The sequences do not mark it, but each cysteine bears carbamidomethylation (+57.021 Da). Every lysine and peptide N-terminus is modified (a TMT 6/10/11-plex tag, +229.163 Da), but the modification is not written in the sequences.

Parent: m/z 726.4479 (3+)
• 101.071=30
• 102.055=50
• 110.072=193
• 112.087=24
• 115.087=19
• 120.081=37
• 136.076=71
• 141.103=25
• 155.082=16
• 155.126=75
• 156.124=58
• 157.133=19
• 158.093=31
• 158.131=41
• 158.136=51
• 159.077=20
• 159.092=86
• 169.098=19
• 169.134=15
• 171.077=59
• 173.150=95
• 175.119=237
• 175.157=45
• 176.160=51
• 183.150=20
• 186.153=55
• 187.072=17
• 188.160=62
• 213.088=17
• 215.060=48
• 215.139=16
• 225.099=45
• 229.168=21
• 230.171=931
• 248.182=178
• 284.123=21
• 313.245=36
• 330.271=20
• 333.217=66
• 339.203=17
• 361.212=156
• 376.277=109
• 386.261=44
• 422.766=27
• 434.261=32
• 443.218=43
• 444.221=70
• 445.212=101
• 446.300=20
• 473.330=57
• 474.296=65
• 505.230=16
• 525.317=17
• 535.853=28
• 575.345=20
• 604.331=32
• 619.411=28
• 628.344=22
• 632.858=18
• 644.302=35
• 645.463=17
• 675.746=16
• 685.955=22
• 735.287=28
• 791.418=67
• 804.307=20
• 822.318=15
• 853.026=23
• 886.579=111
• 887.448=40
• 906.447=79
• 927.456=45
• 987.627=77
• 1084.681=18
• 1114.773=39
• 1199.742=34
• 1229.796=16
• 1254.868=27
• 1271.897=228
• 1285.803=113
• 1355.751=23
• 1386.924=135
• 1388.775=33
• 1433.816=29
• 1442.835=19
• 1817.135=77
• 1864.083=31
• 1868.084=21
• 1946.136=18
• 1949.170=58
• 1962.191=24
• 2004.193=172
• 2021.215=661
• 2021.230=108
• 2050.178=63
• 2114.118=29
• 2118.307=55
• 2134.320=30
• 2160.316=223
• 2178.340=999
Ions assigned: tag ion 230.171, y(1) 175.119, y(7) 1271.897, b(1) 361.212, y(8) 1386.924, b(6) 906.447, y(12) 1817.135, b(5) 791.418, a(1) 333.217, b(2) 474.296, y(1)-NH3 158.093, b(9) 1433.816, y(7)-NH3 1254.868, imm. R-NH3 112.087, a(2) 446.300, b(3) 575.345, y(3) 645.463
Best match: MLTTDDKAVVLKR
Reliability: 0.99
PTMs: only the fixed ones | Molecular formula: C88[13C]12H176N21[15N]3O26S | Calculated monoisotopic mass: 2176.3222 Da | Bond coverage: 8 of 12 | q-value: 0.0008 | Order taken from the database: T4-D5, K7-V9, L11-K12

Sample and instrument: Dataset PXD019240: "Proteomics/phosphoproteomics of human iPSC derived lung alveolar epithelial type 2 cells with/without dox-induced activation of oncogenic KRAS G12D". The sample was sourced from Homo sapiens. Experimental condition: strain: iPSC line with NKX2-1 GFP and SFTPC tdTomato reporters; material: iPSC-derived alveolar epithelial type 2 cells; genotype: doxycycline-inducible KRAS G12D in AAVS1; extract: whole proteome; tmt mix: doxycycline vs vehicle. The digest was prepared with trypsin. Spectra from Q Exactive HF-X. Peaks come from MaxQuant's processed lists, in which most multiply charged fragments are given as 1+.